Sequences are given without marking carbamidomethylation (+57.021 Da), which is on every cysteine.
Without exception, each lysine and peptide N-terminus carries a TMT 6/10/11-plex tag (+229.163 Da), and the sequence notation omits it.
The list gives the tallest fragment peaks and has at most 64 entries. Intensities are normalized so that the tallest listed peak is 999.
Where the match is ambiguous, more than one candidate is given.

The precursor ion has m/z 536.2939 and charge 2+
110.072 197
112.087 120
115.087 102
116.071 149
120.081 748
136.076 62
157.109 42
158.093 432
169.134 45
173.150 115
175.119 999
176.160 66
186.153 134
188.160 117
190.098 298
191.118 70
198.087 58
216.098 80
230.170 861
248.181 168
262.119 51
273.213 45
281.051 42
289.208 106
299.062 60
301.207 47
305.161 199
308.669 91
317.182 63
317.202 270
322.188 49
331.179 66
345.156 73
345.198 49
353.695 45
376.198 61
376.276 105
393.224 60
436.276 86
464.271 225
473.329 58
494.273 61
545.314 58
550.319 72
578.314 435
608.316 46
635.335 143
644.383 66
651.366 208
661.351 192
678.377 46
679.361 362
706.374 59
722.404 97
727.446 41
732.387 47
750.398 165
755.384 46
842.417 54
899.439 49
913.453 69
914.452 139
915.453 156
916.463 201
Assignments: y1 (175.119), y2 (322.188), y3 (393.224), y4 (494.273), y5 (608.316), y6 (755.384), b1 (317.202), b2 (464.271), b3 (578.314), b4 (679.361), b5 (750.398), y1-H2O (157.109), y1-NH3 (158.093), y2-NH3 (305.161), y3-NH3 (376.198), b4-H2O (661.351), b5-H2O (732.387), a1 (289.208), a2 (436.276), a3 (550.319), a4 (651.366), a5 (722.404), internal NT-H2O (198.087), internal NT (216.098), internal FN (262.119), R-NH3 immonium (112.087), F immonium (120.081), cleaved tag (230.170)
Proposed peptide: SFNTAFR
Conf.: firm
Modifications: only the fixed ones | Theoretical neutral mass: 1070.5712 Da | Explained intensity: 65% | Bonds covered: 6 of 6 | Observed mass: 1070.573 Da

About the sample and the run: The sample material stems from Emiliania huxleyi. Proteolysis: trypsin. The instrument in this experiment was Q Exactive HF; ions were fragmented by HCD.